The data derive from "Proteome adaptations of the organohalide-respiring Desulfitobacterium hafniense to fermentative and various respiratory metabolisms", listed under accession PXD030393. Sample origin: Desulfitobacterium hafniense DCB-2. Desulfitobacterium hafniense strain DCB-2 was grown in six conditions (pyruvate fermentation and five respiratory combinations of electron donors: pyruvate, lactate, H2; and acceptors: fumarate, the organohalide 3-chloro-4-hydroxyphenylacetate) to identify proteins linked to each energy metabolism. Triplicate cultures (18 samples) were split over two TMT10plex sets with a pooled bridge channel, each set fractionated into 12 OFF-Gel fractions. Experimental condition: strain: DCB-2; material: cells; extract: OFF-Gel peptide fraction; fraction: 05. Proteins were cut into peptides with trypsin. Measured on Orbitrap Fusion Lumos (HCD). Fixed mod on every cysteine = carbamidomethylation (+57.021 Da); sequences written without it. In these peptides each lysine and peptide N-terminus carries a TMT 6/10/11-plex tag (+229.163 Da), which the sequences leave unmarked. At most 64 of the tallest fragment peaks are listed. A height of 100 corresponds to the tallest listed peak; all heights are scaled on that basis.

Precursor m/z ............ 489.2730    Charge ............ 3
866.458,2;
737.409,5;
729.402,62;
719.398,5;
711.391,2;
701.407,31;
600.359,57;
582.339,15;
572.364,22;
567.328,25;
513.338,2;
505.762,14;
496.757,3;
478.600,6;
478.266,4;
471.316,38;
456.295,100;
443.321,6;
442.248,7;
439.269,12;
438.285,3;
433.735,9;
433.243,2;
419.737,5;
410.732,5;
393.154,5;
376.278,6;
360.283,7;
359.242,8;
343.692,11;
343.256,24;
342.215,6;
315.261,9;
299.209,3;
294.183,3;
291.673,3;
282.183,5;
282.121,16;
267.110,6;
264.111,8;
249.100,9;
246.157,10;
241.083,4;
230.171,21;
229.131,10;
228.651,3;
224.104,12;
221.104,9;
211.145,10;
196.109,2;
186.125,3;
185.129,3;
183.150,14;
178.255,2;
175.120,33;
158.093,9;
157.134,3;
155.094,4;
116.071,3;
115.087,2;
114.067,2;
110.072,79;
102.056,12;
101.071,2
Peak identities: [(101.07, "imm. Q"), (102.06, "imm. E"), (110.07, "imm. H"), (157.13, "internal LA-CO"), (158.09, "y1-NH3"), (175.12, "y1"), (183.15, "internal PL-CO"), (185.13, "internal LA"), (211.15, "internal PL"), (228.65, "y4++"), (229.13, "y2-NH3"), (230.17, "intact tag"), (246.16, "y2"), (282.12, "internal H(+15.99)Q"), (282.18, "internal PLA"), (315.26, "a1"), (342.22, "y3-NH3"), (343.26, "b1"), (359.24, "y3"), (433.74, "y7++"), (438.29, "y4-H2O"), (439.27, "y4-NH3"), (443.32, "a2"), (456.30, "y4"), (471.32, "b2"), (496.76, "b6-H2O++"), (505.76, "b6++"), (567.33, "y5-NH3"), (572.36, "a3"), (600.36, "b3"), (701.41, "a4"), (711.39, "b4-H2O"), (729.40, "b4"), (737.41, "y6"), (866.46, "y7")]
Proposed peptide: LQEEH(+15.99)QPLAR (75%)
Neutral mass: 1464.797 Da